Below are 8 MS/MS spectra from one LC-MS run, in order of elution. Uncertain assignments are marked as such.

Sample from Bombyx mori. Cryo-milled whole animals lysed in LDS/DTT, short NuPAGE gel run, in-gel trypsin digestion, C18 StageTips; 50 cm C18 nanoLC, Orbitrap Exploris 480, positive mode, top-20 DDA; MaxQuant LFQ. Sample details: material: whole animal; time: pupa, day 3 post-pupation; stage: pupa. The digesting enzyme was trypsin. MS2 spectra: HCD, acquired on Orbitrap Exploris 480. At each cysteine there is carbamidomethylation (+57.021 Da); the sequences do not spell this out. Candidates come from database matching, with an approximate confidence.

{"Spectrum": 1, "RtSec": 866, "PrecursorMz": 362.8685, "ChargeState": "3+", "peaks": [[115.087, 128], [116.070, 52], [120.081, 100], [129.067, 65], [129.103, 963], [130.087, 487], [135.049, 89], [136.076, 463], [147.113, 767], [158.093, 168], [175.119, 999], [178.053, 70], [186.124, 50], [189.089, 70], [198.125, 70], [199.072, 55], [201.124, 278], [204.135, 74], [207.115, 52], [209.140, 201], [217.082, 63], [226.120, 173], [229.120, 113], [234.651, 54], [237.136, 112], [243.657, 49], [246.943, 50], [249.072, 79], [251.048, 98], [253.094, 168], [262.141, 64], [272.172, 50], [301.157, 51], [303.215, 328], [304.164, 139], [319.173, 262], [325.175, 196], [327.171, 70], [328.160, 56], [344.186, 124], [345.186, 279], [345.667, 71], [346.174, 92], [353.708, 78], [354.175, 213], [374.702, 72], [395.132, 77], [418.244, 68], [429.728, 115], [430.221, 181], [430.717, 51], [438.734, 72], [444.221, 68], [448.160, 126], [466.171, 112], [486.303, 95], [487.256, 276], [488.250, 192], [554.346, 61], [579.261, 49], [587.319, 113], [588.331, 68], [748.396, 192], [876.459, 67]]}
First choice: LPQSDKDKR - 0.90
Molecular formula: C45H79N15O16; Cleavages seen: 6 of 8; Protein match: Histone deacetylase (A0A8R2ATV6); Position in protein: 405-413; Protein's organism: Bombyx mori; Neutral mass: 1085.584 Da; Stretches of unproven order: S4-K6
Identified fragments: 158.093 -> y1-17, 175.119 -> y1, 303.215 -> y2, 325.175 -> y8^3, 374.702 -> y6^2, 418.244 -> y3, 429.728 -> y7-18^2, 430.221 -> y7-17^2, 438.734 -> y7^2, 487.256 -> y8^2, 748.396 -> y6, 876.459 -> y7

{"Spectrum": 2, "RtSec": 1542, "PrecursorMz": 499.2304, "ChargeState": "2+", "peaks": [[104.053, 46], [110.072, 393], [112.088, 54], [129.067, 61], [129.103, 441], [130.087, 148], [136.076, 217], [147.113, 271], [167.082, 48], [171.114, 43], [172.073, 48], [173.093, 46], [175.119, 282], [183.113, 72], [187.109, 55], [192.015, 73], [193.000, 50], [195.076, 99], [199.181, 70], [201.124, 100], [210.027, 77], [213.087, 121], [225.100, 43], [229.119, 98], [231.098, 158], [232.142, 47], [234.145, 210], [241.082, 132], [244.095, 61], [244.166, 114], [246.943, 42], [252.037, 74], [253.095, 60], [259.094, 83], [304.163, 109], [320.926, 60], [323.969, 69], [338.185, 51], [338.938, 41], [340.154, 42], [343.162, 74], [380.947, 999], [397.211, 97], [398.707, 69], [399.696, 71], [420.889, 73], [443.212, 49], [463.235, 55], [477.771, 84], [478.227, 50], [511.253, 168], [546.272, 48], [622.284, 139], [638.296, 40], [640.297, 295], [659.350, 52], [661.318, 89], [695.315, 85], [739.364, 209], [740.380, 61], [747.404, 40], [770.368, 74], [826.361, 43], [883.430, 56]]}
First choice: EEVENYSK - 0.98
Molecular formula: C42H64N10O18; Cleavages seen: 6 of 7; Protein match: Serine hydroxymethyltransferase (692975, Q2F5L3); Position in protein: 448-455; Protein's organism: Bombyx mori; Neutral mass: 996.446 Da; Stretches of unproven order: none
Identified fragments: 129.103 -> y1-18, 130.087 -> y1-17, 136.076 -> imm Y, 147.113 -> y1, 231.098 -> a2, 234.145 -> y2, 241.082 -> b2-18, 259.094 -> b2, 340.154 -> b3-18, 343.162 -> VEN internal, 397.211 -> y3, 511.253 -> y4, 622.284 -> y5-18, 640.297 -> y5, 739.364 -> y6

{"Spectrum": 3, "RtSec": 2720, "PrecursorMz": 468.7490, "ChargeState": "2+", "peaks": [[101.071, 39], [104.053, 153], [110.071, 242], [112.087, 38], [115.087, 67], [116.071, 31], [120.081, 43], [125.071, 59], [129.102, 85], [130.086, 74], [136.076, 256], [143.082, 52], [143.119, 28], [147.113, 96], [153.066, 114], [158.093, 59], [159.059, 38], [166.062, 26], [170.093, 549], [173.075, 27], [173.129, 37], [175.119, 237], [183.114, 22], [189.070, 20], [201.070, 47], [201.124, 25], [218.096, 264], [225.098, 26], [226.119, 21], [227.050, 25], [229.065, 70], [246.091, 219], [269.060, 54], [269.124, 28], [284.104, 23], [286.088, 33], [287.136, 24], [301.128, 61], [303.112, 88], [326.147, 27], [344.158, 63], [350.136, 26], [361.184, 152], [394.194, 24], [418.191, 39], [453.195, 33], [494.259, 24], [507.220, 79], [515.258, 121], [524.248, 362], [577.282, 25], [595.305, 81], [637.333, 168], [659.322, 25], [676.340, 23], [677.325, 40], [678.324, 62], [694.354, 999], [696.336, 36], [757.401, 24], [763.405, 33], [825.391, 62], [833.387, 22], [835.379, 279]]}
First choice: not identified
Neutral mass: 935.483 Da

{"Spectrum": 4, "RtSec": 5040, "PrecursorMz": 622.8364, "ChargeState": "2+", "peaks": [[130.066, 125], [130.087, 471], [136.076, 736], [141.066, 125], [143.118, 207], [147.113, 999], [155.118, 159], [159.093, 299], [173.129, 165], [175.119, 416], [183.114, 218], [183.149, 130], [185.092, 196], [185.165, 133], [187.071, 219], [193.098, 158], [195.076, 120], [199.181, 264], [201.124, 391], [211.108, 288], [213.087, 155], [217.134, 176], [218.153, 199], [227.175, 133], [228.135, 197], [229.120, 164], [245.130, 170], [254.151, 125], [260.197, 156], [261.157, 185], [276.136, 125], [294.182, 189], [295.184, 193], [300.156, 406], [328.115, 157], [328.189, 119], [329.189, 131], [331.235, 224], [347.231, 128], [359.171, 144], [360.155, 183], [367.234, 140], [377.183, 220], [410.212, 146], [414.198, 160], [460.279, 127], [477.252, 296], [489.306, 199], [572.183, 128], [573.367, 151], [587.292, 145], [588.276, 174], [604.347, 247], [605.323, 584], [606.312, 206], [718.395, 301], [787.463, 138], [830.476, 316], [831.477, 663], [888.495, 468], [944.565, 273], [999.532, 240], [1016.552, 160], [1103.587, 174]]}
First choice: none found
Neutral mass: 1243.658 Da

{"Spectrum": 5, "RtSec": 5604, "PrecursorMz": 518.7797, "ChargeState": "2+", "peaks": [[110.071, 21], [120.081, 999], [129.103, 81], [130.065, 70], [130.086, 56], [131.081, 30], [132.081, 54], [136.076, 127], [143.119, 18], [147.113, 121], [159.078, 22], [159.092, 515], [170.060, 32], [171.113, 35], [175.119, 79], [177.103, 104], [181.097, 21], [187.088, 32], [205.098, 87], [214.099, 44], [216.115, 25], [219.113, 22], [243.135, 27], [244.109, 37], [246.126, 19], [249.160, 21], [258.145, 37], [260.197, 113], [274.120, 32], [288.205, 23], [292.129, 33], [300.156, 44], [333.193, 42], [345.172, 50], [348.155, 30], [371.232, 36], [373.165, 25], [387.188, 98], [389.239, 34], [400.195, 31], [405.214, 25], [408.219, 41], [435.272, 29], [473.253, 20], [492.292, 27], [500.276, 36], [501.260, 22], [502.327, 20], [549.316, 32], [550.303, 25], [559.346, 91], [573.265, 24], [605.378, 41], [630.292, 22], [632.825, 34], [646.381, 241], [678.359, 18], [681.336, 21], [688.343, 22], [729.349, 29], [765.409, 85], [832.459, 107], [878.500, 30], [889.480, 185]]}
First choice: FGWSGLEIK - 0.99
Molecular formula: C50H73N11O13; Cleavages seen: 8 of 8; Protein match: Multiple inositol polyphosphate phosphatase 1 (A0A8R2AWW1); Position in protein: 255-263; Protein's organism: Bombyx mori; Neutral mass: 1035.545 Da; Stretches of unproven order: none
Identified fragments: 120.081 -> imm F, 129.103 -> y1-18, 130.086 -> y1-17, 143.119 -> GL-28 internal, 147.113 -> y1, 159.092 -> imm W, 171.113 -> GL internal, 177.103 -> a2, 187.088 -> b2-18, 205.098 -> b2, 216.115 -> GW-28 internal, 243.135 -> LE internal, 244.109 -> GW internal, 246.126 -> WS-28 internal, 258.145 -> SGL internal, 260.197 -> y2, 274.120 -> WS internal, 300.156 -> GLE internal, 371.232 -> y3-18, 373.165 -> b3-18, 387.188 -> SGLE internal, 389.239 -> y3, 408.219 -> y7-17^2, 502.327 -> y4, 559.346 -> y5, 646.381 -> y6, 832.459 -> y7, 889.480 -> y8

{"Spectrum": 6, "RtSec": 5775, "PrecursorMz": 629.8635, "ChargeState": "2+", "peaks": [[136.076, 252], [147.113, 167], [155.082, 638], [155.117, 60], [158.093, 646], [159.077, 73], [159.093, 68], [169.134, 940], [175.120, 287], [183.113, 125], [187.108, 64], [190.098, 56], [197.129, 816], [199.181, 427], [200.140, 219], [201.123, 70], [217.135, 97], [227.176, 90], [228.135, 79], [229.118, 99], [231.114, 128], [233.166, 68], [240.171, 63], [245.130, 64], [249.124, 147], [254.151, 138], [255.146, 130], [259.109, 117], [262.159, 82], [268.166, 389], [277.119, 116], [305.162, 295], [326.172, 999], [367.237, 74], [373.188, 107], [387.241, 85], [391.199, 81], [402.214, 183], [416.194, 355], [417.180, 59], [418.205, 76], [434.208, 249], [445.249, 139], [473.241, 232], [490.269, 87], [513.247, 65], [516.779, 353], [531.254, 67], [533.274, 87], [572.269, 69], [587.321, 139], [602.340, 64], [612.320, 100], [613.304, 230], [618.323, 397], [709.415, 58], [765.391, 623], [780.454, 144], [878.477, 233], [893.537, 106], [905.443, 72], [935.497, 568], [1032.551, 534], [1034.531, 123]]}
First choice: LIPGLFTVNER - 0.99
Molecular formula: C58H95N15O16; Cleavages seen: 7 of 10; Protein match: phosphatidylserine decarboxylase (A0A8R2AJZ8); Position in protein: 264-274; Protein's organism: Bombyx mori; Neutral mass: 1257.712 Da; Stretches of unproven order: T7-V8, N9-E10
Identified fragments: 158.093 -> y1-17, 175.120 -> y1, 199.181 -> a2, 227.176 -> b2, 268.166 -> IPG internal, 418.205 -> y3, 516.779 -> y9^2, 618.323 -> y5, 765.391 -> y6, 878.477 -> y7, 935.497 -> y8, 1032.551 -> y9

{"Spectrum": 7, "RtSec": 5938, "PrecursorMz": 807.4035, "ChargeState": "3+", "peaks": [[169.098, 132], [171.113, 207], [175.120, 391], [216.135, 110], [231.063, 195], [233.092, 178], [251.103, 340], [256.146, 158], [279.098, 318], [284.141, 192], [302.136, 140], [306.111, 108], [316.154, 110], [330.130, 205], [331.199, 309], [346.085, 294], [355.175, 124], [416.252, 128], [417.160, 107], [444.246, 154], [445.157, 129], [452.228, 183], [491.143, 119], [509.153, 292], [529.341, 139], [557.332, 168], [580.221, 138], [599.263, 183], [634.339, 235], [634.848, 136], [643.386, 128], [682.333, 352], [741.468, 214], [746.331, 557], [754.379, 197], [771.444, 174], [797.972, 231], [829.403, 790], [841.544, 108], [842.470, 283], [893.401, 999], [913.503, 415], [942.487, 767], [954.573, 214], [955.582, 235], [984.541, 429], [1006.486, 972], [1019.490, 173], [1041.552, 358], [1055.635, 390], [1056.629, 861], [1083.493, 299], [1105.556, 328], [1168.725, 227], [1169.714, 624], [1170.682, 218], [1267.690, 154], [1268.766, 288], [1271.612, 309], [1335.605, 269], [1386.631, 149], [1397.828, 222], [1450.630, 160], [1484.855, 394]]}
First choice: LGAPAFVSQPHFLDADPYYPSK - 0.30
Neutral mass: 2419.189 Da
Identified fragments: 171.113 -> b2, 216.135 -> y2-18, 331.199 -> y3, 754.379 -> y6

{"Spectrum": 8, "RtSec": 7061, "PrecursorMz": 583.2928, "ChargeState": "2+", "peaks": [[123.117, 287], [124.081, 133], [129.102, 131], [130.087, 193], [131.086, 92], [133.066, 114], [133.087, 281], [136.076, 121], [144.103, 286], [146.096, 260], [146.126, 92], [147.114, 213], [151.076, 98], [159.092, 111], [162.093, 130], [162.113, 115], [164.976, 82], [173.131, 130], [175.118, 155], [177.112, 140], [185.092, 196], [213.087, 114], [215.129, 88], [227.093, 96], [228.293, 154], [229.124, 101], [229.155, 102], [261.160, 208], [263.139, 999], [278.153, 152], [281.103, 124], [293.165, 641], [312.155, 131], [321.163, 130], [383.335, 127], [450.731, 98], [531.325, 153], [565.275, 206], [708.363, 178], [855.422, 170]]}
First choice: none found
Neutral mass: 1164.571 Da